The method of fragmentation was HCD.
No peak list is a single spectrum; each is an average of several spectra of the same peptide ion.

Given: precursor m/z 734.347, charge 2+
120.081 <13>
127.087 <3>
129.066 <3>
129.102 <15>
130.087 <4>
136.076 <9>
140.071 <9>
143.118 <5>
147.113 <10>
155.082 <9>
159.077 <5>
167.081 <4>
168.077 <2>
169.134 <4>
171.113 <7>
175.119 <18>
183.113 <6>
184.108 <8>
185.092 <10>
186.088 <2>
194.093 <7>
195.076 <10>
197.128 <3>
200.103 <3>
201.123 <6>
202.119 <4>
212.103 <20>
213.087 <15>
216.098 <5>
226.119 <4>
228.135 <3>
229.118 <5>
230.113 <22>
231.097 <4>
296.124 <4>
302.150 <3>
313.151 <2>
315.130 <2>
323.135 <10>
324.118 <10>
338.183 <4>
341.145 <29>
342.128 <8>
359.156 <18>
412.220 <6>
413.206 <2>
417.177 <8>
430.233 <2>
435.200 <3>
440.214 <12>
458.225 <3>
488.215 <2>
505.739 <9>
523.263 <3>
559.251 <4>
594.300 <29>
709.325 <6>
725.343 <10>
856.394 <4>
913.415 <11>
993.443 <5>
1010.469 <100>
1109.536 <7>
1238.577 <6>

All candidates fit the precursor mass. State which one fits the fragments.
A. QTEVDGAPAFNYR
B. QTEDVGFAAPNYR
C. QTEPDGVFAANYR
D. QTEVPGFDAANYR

D: QTEVPGFDAANYR.

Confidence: 0.99
Interpreted peaks:
175.119 → y1
338.183 → y2
523.263 → y4
594.300 → y5
709.325 → y6
856.394 → y7
913.415 → y8
1010.469 → y9
505.739 → y9 2+
1109.536 → y10
1238.577 → y11
230.113 → b2
359.156 → b3
458.225 → b4
435.200 → y3-NH3
993.443 → y9-NH3
212.103 → b2-H2O
213.087 → b2-NH3
341.145 → b3-H2O
342.128 → b3-NH3
440.214 → b4-H2O
202.119 → a2
430.233 → a4
725.343 → p-H2O 2+
127.087 → internal-PG-CO
155.082 → internal-PG
169.134 → internal-VP-CO
186.088 → internal-AN
197.128 → internal-VP
201.123 → internal-EV-CO
229.118 → internal-EV
231.097 → internal-TE
302.150 → internal-PGF
417.177 → internal-PGFD
488.215 → internal-PGFDA
559.251 → internal-PGFDAA
120.081 → imm. F
136.076 → imm. Y